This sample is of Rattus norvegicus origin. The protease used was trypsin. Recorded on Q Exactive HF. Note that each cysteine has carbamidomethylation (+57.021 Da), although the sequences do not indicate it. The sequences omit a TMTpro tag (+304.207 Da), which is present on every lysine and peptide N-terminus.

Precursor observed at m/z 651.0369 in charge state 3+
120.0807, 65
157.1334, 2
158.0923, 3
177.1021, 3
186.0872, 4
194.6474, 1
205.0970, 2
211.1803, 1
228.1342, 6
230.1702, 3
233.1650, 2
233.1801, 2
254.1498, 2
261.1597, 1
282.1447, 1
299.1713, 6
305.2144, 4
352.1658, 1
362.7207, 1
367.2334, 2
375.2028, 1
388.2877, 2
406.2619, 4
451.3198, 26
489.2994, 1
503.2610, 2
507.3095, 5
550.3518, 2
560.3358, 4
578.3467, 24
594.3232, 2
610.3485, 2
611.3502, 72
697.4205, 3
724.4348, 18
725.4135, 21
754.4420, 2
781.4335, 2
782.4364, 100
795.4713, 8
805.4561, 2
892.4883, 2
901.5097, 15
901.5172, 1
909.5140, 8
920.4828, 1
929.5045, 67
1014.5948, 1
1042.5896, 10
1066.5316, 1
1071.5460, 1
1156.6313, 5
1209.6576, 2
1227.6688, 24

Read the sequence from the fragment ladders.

With a charge of 3+, the precursor at m/z 651.0369 amounts to 1950.089 Da as a neutral molecule.

y-ion series, C-terminus onward, starting at 19.018 (water plus a proton):
y1 451.3198: +432.3020 = K(+304.21)
y2 611.3502: +160.0304 = C(+57.02)
y3 724.4348: +113.0846 = L/I
y4 795.4713: +71.0365 = A
y5 909.5140: +114.0427 = N
Between the last y ion and the whole peptide (MH+): 1041.58 = an unresolved gap

b series, reading in from the N-terminus, initial value a proton (1.007):
b1 406.2619: +405.2546 = T with the terminal +304.21
b2 507.3095: +101.0476 = T
b3 578.3467: +71.0372 = A
b4 725.4135: +147.0668 = F
b5 782.4364: +57.0229 = G
b6 929.5045: +147.0681 = F
b7 1042.5896: +113.0851 = L/I
b8 1156.6313: +114.0417 = N
b9 1227.6688: +71.0375 = A
Last b -> MH+ - H2O (whole peptide): 705.42 = an unresolved gap

So the match is TTAFGFLNALCK, and its mass works out to 1950.089 Da. The mass differences alone cannot distinguish L from I.

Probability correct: 99%
Annotated peaks: immonium F (120.0807); internal-NA-CO (158.0923); internal-FG-CO (177.1021); internal-NA (186.0872); internal-FG (205.0970); internal-LN (228.1342); internal-FL-CO (233.1650); internal-FL (261.1597); internal-LNA (299.1713); whole tag (305.2144); internal-FGF (352.1658); y3++ (362.7207); internal-FLN (375.2028); b1 (406.2619); y1 (451.3198); b2-H2O (489.2994); b2 (507.3095); a3 (550.3518); b3-H2O (560.3358); b3 (578.3467); y2-NH3 (594.3232); y2 (611.3502); a4 (697.4205); y3 (724.4348); b4 (725.4135); a5 (754.4420); b5 (782.4364); y4 (795.4713); y5-NH3 (892.4883); a6 (901.5097); y5 (909.5140); b6 (929.5045); a7 (1014.5948); b7 (1042.5896); b8 (1156.6313); b9-H2O (1209.6576); b9 (1227.6688)